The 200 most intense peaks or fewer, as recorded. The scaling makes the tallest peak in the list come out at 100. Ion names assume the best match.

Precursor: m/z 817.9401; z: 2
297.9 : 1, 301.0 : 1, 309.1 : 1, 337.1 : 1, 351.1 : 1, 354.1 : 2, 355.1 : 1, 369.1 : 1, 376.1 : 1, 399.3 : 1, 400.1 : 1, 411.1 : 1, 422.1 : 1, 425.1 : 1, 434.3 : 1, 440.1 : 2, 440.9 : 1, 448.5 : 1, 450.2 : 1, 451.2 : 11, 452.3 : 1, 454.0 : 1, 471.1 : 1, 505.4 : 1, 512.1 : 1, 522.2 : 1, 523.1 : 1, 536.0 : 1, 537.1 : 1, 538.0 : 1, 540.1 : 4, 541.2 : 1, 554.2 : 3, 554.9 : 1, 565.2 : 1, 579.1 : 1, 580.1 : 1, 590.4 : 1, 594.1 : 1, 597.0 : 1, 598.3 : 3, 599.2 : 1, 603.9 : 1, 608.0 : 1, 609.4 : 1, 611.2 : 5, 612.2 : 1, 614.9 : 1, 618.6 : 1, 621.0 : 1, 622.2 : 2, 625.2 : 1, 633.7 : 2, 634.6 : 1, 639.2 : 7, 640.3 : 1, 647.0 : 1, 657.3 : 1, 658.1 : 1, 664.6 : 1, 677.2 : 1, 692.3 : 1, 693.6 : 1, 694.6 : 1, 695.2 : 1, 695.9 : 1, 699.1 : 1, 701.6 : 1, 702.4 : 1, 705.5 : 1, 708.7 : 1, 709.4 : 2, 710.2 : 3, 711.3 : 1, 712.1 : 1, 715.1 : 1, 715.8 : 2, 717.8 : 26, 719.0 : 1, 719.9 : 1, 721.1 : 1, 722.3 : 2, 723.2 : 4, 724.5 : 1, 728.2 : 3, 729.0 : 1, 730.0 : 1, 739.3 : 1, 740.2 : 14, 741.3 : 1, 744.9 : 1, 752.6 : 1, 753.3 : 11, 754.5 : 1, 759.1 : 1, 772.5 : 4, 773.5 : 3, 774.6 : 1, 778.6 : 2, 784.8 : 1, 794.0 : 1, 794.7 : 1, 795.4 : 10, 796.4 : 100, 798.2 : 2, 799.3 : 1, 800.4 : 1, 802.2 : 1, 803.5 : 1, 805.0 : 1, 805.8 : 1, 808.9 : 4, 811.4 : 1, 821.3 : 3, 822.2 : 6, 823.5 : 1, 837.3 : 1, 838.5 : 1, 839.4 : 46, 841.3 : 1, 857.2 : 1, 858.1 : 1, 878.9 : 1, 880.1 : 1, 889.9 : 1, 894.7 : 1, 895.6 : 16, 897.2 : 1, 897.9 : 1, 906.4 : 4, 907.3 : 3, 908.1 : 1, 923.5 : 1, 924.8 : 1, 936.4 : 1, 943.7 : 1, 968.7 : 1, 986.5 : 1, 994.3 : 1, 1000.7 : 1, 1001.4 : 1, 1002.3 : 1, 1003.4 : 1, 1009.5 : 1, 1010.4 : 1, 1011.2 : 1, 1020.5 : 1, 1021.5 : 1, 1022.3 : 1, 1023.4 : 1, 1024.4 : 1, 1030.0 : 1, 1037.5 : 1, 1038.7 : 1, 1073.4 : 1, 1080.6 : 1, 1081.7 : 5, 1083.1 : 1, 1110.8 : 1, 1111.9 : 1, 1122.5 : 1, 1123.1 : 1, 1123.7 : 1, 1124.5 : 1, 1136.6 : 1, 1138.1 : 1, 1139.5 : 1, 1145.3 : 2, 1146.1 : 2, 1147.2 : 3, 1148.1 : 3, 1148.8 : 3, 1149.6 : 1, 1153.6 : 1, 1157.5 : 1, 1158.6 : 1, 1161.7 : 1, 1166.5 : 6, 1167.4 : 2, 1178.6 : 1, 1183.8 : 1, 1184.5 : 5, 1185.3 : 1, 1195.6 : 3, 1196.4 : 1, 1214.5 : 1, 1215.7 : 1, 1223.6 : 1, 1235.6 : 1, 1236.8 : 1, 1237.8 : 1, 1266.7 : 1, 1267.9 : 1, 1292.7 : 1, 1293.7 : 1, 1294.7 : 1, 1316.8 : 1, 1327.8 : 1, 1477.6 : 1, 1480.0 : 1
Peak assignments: y1 (451.2); y4 (796.4); y5 (895.6); y7 (1081.7); y8 (1195.6); y11²⁺ (717.8); y12²⁺ (753.3); b5 (440.1); b6 (554.2); b7 (611.2); b8 (740.2); b9 (839.4); b12 (1184.5); b8-H2O (722.3); b8-NH3 (723.2); b9-H2O (821.3); b9-NH3 (822.2); b12-H2O (1166.5); prec-H2O²⁺ (808.9); b5 iso1 (440.9); y1 iso1 (452.3); b7 iso1 (612.2); b8 iso1 (741.3); b12-H2O iso1 (1167.4)
What it could be:
* (+42.01)-SAPAANGEVPTFK(+304.21): confident, 99%
PTMs: acetylation on the N-terminus and an iTRAQ 8-plex tag on K13; Molecular formula: C66[13C]7H115N18[15N]O23; Calculated mass: 1633.8618 Da; Cleavages seen: 8 of 12; Protein's organism: Saccharomyces cerevisiae; Precursor neutral mass: 1633.866 Da; Stretches of unproven order: P3-A5, P10-F12

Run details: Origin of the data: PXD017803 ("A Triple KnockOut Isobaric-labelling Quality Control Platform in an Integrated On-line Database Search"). Species: Saccharomyces cerevisiae. The proteins underwent trypsin digestion. Fragmented using CID. Fragment masses are of low resolution, good to about 0.5 m/z.